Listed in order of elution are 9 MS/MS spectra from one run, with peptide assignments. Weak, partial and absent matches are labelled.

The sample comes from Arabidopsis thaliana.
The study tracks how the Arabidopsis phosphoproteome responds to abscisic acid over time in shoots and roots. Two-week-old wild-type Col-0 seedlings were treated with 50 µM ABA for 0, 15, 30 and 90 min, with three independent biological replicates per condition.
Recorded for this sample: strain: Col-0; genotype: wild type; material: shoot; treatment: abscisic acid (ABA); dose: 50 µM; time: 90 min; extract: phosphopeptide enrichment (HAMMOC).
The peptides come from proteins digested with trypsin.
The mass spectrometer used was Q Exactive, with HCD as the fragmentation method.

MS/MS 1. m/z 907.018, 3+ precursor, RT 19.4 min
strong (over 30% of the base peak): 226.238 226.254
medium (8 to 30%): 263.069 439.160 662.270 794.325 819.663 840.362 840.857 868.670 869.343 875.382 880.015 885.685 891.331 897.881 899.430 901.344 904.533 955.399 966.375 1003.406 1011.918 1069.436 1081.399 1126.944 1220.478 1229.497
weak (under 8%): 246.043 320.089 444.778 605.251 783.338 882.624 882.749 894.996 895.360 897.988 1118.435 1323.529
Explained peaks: 794.325 (y7) | 966.375 (y9) | 1081.399 (y10) | 605.251 (y11 2+) | 1323.529 (y12) | 662.270 (y12 2+) | 783.338 (y14 2+) | 840.362 (y15 2+) | 897.881 (y16 2+) | 1011.918 (y18 2+) | 1069.436 (y19 2+) | 1126.944 (y20 2+) | 819.663 (y22 3+) | 868.670 (y23 3+) | 263.069 (b2) | 320.089 (b3) | 1003.406 (y18-NH3 2+) | 1118.435 (y20-NH3 2+) | 1220.478 (y22-NH3 2+) | 885.685 (p-CH4SO 3+) | 901.344 (p-NH3 3+) | 840.857 (y15 2+ M+1)
Proposed sequence: DM[+15.9949]GFDDNNN[+0.9840]NKNNKDGDDENSSSR, 0.55; else DM[+15.9949]GFDDNNNN[+0.9840]KNNKDGDDENSSSR, 0.25; else DM[+15.9949]GFDDN[+0.9840]NNNKNNKDGDDENSSSR, 0.10; else DM[+15.9949]GFDDNN[+0.9840]NNKNNKDGDDENSSSR, 0.05
Same sequence; the site is what is uncertain.
Species: Arabidopsis thaliana

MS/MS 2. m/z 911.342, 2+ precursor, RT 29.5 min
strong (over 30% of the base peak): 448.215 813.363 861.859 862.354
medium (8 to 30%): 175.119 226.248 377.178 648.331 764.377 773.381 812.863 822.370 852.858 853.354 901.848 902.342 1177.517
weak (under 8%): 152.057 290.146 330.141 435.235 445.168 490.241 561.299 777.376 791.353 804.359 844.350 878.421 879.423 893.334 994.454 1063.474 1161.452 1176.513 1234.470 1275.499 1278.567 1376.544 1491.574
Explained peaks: 175.119 (y1) | 435.235 (y3) | 1234.470 (y9) | 490.241 (b4-H3PO4) | 862.354 (p-H3PO4 2+) | 902.342 (p-H2O 2+)
Proposed sequence: YRTS[+79.9663]PS[+79.9663]PDRS[+79.9663]PYR, 0.45

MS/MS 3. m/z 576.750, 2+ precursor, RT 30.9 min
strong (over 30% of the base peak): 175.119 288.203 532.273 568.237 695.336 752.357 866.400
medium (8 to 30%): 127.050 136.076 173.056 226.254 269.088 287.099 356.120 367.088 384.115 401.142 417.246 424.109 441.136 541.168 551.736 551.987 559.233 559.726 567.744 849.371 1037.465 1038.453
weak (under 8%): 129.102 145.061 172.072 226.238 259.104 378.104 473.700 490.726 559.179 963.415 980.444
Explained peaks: 175.119 (y1) | 288.203 (y2) | 417.246 (y3) | 532.273 (y4) | 695.336 (y5) | 752.357 (y6) | 866.400 (y7) | 980.444 (y8) | 490.726 (y8 2+) | 1037.465 (y9) | 173.056 (b2) | 287.099 (b3) | 401.142 (b4) | 849.371 (y7-NH3) | 963.415 (y8-NH3) | 269.088 (b3-H2O) | 384.115 (b4-NH3) | 441.136 (b5-NH3) | 145.061 (a2) | 259.104 (a3) | 567.744 (p-H2O 2+) | 568.237 (p-NH3 2+) | 172.072 (int(GN)) | 136.076 (immonium Y)
Proposed sequence: N[+0.9840]GNNGYDEIR, 0.95
Intensity explained: 73%
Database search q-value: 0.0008

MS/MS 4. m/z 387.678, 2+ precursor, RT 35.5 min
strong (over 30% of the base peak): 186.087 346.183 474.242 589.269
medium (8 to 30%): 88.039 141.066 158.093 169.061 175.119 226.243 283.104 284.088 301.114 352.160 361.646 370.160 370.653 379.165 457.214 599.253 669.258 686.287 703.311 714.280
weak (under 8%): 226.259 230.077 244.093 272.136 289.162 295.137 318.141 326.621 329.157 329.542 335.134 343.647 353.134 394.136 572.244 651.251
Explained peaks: 175.119 (y1) | 289.162 (y2) | 346.183 (y3) | 474.242 (y4) | 589.269 (y5) | 295.137 (y5 2+) | 703.311 (y6) | 352.160 (y6 2+) | 186.087 (b2) | 301.114 (b3) | 272.136 (y2-NH3) | 329.157 (y3-NH3) | 457.214 (y4-NH3) | 572.244 (y5-NH3) | 686.287 (y6-NH3) | 343.647 (y6-NH3 2+) | 169.061 (b2-NH3) | 283.104 (b3-H2O) | 284.088 (b3-NH3) | 158.093 (a2) | 379.165 (p-NH3 2+) | 230.077 (int(ND)) | 244.093 (int(DQ)) | 88.039 (immonium D)
Proposed sequence: ANDQGNR, 0.99
Intensity explained: 75%
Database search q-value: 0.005

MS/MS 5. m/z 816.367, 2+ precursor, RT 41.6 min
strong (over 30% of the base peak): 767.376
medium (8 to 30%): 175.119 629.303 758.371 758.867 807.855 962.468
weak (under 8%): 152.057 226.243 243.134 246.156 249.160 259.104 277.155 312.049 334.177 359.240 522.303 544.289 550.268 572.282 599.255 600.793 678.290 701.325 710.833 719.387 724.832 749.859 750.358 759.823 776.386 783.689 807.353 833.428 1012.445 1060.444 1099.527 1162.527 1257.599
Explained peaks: 175.119 (y1) | 246.156 (y2) | 359.240 (y3) | 522.303 (y4) | 1060.444 (y8) | 599.255 (y9 2+) | 678.290 (y11 2+) | 759.823 (y12 2+) | 277.155 (b2) | 334.177 (b3) | 572.282 (b5) | 701.325 (b6) | 719.387 (y6-H3PO4) | 833.428 (y7-H3PO4) | 962.468 (y8-H3PO4) | 1099.527 (y9-H3PO4) | 550.268 (y9-H3PO4 2+) | 600.793 (y10-H3PO4 2+) | 1257.599 (y11-H3PO4) | 629.303 (y11-H3PO4 2+) | 710.833 (y12-H3PO4 2+) | 1012.445 (b9-H3PO4) | 249.160 (a2) | 544.289 (a5) | 767.376 (p-H3PO4 2+) | 807.353 (p-H2O 2+) | 807.855 (p-NH3 2+)
Proposed sequence: LYGTHENQS[+79.9663]YLAR, 0.99
Intensity explained: 80%
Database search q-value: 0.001
Species: Arabidopsis thaliana

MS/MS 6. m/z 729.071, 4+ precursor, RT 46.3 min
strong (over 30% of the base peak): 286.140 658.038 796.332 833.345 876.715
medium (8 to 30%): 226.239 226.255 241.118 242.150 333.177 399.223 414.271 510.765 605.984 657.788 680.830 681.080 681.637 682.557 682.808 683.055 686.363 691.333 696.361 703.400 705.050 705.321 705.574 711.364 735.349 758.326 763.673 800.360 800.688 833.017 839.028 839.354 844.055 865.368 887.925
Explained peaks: 414.271 (y4) | 510.765 (y9 2+) | 735.349 (y13 2+) | 887.925 (y16 2+) | 681.637 (y18 3+) | 758.326 (y20 3+) | 796.332 (y21 3+) | 876.715 (y23 3+) | 657.788 (y23 4+) | 682.557 (y24 4+) | 286.140 (b3) | 399.223 (b4) | 242.150 (y5-H3PO4 2+) | 686.363 (y13-H3PO4 2+) | 658.038 (y23 4+ M+1) | 682.808 (y24 4+ M+1) | 683.055 (y24 4+ M+2)
Proposed sequence: DAVLQNDDST[+79.9663]PAHPGKS[+79.9663]PVRSS[+79.9663]PAVK, 0.45; else DAVLQNDDS[+79.9663]TPAHPGKS[+79.9663]PVRSS[+79.9663]PAVK, 0.25; else DAVLQNDDST[+79.9663]PAHPGKS[+79.9663]PVRS[+79.9663]SPAVK, 0.10; else DAVLQNDDS[+79.9663]TPAHPGKS[+79.9663]PVRS[+79.9663]SPAVK, 0.05
Same sequence; the site is what is uncertain.
Species: Arabidopsis thaliana

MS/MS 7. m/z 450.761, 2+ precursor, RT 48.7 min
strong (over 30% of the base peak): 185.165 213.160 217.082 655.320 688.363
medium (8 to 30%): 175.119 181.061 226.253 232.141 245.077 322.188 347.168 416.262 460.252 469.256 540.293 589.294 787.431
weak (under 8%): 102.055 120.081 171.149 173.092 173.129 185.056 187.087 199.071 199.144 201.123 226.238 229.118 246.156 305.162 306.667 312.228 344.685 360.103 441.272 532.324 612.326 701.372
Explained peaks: 175.119 (y1) | 232.141 (y2) | 347.168 (y3) | 460.252 (y4) | 589.294 (y5) | 688.363 (y6) | 344.685 (y6 2+) | 787.431 (y7) | 213.160 (b2) | 312.228 (b3) | 441.272 (b4) | 185.165 (a2) | 171.149 (int(VV-CO)) | 199.144 (int(VV)) | 201.123 (int(VE-CO)) | 229.118 (int(VE)) | 102.055 (immonium E)
Proposed sequence: IVVELN[+0.9840]GR, 0.99
Intensity explained: 62%
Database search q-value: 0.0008

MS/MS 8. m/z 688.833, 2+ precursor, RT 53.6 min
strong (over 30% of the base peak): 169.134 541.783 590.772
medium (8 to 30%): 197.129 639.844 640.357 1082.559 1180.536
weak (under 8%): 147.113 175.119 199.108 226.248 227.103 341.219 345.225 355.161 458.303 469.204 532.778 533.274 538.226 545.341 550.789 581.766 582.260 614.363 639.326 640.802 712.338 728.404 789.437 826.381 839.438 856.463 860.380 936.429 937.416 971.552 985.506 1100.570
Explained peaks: 175.119 (y1) | 345.225 (y3) | 545.341 (y5) | 712.338 (y6) | 826.381 (y7) | 1180.536 (y10) | 590.772 (y10 2+) | 197.129 (b2) | 614.363 (y6-H3PO4) | 728.404 (y7-H3PO4) | 856.463 (y8-H3PO4) | 936.429 (y8-H2O) | 937.416 (y8-NH3) | 985.506 (y9-H3PO4) | 1082.559 (y10-H3PO4) | 541.783 (y10-H3PO4 2+) | 581.766 (y10-H2O 2+) | 582.260 (y10-NH3 2+) | 533.274 (b5-H2O) | 169.134 (a2) | 639.844 (p-H3PO4 2+) | 199.108 (int(PE-CO)) | 227.103 (int(PE)) | 355.161 (int(PEQ)) | 469.204 (int(PEQN))
Proposed sequence: PVPEQNS[+79.9663]SLGLR, 0.95
Intensity explained: 89%
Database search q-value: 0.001
Species: Arabidopsis thaliana

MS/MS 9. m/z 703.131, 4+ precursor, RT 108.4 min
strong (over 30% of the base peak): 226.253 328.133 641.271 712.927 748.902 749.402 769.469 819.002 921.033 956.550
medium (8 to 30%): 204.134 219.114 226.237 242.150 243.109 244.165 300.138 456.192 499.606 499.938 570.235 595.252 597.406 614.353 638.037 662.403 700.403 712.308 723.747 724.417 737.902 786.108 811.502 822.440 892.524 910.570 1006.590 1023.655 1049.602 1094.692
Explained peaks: 244.165 (y2) | 597.406 (y5) | 811.502 (y7) | 910.570 (y8) | 1023.655 (y9) | 1094.692 (y10) | 662.403 (y12 2+) | 712.927 (y13 2+) | 769.469 (y14 2+) | 819.002 (y15 2+) | 892.524 (y16 2+) | 921.033 (y17 2+) | 614.353 (y17 3+) | 956.550 (y18 2+) | 638.037 (y18 3+) | 1049.602 (y20 2+) | 723.747 (y21 3+) | 328.133 (b3) | 456.192 (b4) | 570.235 (b5) | 641.271 (b6) | 712.308 (b7) | 300.138 (a3) | 242.150 (int(LQ)) | 243.109 (int(QN))
Proposed sequence: C[+39.9949]ALQNAASVAGM[+15.9949]VLTTQAIVVDKPKPK, 0.70